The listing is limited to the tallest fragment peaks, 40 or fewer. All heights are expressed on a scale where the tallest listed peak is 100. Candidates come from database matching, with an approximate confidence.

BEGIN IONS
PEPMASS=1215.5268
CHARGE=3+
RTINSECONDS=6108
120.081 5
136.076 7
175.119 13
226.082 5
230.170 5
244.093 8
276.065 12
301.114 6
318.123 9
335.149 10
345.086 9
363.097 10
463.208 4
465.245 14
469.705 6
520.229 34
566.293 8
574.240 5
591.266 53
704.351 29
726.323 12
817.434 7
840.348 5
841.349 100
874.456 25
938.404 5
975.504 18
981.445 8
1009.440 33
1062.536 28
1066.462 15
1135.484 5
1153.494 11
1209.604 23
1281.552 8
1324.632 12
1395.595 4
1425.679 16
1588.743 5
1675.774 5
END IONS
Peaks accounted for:
175.119,y1
335.149,y2
463.208,y3
520.229,y4
591.266,y5
704.351,y6
817.434,y7
874.456,y8
975.504,y9
1062.536,y10
1209.604,y11
1324.632,y12
1425.679,y13
1588.743,y14
1675.774,y15
465.245,b1
566.293,b2
726.323,b3
841.349,b4
938.404,b5
1009.440,b6
1066.462,b7
1153.494,b8
1281.552,b9
1395.595,b10
318.123,y2-NH3
574.240,y5-NH3
1135.484,b8-H2O
981.445,a6
226.082,internal NE-H2O
244.093,internal NE
276.065,internal C[Carbamidomethyl]D
301.114,internal NEG
345.086,internal C[Carbamidomethyl]DS-H2O
363.097,internal C[Carbamidomethyl]DS
120.081,Imm-F
136.076,Imm-Y
Assignment: [TMTpro]-C[Carbamidomethyl]TC[Carbamidomethyl]DPAGSQNEGIC[Carbamidomethyl]DSYTDFSTGLIAGQC[Carbamidomethyl]R
Chance of being right: 99%
Chemical formula: C141[13C]7H231N41[15N]2O56S4 | Monoisotopic mass: 3643.5608 Da | Share of listed intensity explained: 97% | Bond coverage: 25 of 29 | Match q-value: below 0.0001 | From protein: Laminin subunit beta-1 (LAMB1, P07942) | Residues: 398-427 | Organism: Homo sapiens | Observed mass: 3643.559 Da | Residues whose order the peaks leave open: E11-D15

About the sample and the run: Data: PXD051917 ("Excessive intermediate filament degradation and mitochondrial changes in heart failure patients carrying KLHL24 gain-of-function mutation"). organism=Homo sapiens. The digestion used trypsin. Acquired on Orbitrap Exploris 480 with HCD.